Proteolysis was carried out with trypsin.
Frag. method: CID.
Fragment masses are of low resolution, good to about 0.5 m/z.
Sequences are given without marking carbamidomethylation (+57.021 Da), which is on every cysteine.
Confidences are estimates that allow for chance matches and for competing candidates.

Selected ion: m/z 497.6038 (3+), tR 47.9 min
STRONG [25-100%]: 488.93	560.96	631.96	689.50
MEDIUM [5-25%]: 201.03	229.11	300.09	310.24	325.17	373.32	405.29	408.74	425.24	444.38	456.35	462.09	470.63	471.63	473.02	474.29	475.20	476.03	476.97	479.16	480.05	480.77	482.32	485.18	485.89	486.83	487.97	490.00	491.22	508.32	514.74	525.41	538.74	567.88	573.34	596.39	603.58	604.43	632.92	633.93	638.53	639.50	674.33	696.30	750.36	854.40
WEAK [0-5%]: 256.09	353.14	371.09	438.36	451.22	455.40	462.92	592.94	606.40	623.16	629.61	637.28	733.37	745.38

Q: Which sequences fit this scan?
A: IDAAAAEVLEPHVR (prob. 0.99)

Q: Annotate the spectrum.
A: 201.03 (a2+), 229.11 (b2+), 300.09 (b3+), 353.14 (b4-H2O+), 480.77 (y8-H2O++), 491.22 (y4-NH3+), 508.32 (y4+), 525.41 (y9++), 560.96 (y10++), 596.39 (y11++), 631.96 (y12++), 637.28 (y5+), 689.50 (y13++), 750.36 (y6+), 854.40 (b9+)

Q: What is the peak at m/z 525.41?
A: The peak at m/z 525.41 belongs to y9++, i.e. the last 9 residues (AEVLEPHVR), charge 2+.

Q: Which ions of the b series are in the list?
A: b2, b3 and b9.